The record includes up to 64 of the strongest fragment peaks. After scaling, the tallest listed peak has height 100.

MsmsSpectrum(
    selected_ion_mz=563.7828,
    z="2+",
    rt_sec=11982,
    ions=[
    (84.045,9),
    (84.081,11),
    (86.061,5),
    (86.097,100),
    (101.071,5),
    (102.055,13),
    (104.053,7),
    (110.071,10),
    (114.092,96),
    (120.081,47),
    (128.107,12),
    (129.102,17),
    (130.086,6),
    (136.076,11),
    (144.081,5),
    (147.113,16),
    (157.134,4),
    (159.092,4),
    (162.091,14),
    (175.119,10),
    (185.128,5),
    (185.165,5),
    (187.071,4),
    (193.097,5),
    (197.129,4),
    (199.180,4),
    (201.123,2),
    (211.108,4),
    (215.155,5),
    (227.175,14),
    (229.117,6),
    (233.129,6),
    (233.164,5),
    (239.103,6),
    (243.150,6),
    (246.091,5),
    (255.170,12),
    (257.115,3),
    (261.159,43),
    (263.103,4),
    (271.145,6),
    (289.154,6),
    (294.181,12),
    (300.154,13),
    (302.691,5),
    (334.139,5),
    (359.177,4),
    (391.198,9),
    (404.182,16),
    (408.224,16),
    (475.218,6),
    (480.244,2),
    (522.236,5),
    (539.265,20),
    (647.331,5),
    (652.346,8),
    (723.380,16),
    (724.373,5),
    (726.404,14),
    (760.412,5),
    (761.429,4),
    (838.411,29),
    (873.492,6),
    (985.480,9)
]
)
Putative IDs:
1. (ac)-VFDAIMNFK, probability 0.99
Modifications: acetylation on the N-terminus
Molecular formula: C53H79N11O14S
Precursor mass error: -1.6 ppm
Protein's organism: Homo sapiens
Measured neutral mass: 1125.551 Da
Assignments: 147.113 is y1, 294.181 is y2, 408.224 is y3, 539.265 is y4, 652.346 is y5, 723.380 is y6, 838.411 is y7, 985.480 is y8, 289.154 is b2, 404.182 is b3, 475.218 is b4, 129.102 is y1-18, 130.086 is y1-17, 391.198 is y3-17, 522.236 is y4-17, 271.145 is b2-18, 114.092 is a1, 261.159 is a2, 157.134 is int(AI-28), 185.128 is int(AI), 187.071 is int(DA), 246.091 is int(MN), 263.103 is int(FD), 300.154 is int(DAI), 334.139 is int(FDA), 359.177 is int(IMN), 84.081 is K-17 immonium, 86.097 is L/I immonium, 104.053 is M immonium, 120.081 is F immonium

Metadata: Sample origin: Homo sapiens. The digesting enzyme was trypsin. Which fragmentation method? HCD.